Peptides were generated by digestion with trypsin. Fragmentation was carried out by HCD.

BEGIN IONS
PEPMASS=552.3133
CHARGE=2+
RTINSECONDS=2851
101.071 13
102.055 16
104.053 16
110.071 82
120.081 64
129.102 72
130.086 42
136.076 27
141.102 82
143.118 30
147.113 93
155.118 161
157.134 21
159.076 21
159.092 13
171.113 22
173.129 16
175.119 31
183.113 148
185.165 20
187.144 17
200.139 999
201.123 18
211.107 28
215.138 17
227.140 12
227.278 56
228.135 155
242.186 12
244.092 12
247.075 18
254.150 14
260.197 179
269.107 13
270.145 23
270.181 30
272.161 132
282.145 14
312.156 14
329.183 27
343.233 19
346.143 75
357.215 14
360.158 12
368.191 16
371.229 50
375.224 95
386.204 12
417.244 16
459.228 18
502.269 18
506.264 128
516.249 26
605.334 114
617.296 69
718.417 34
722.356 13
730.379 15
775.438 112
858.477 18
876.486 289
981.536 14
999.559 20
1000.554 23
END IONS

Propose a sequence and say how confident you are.
- NITGIVMDLK, 0.99

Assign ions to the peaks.
104.053	immonium M
129.102	y(1)-H2O
130.086	y(1)-NH3
143.118	internal GI-CO
147.113	y(1)
159.076	internal TG
171.113	internal GI
187.144	internal IT-CO
200.139	a(2)
211.107	b(2)-NH3
215.138	internal IT
228.135	b(2)
242.186	y(2)-H2O
247.075	internal MD
254.150	internal ITG-H2O
260.197	y(2)
270.181	internal GIV
272.161	internal ITG
312.156	b(3)-NH3
329.183	b(3)
346.143	internal VMD
357.215	y(3)-H2O
360.158	internal MDL
368.191	b(4)-H2O
371.229	internal TGIV
375.224	y(3)
386.204	b(4)
459.228	internal IVMD
506.264	y(4)
605.334	y(5)
718.417	y(6)
775.438	y(7)
858.477	y(8)-H2O
876.486	y(8)

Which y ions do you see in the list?
y1, y2, y3, y4, y5, y6, y7 and y8.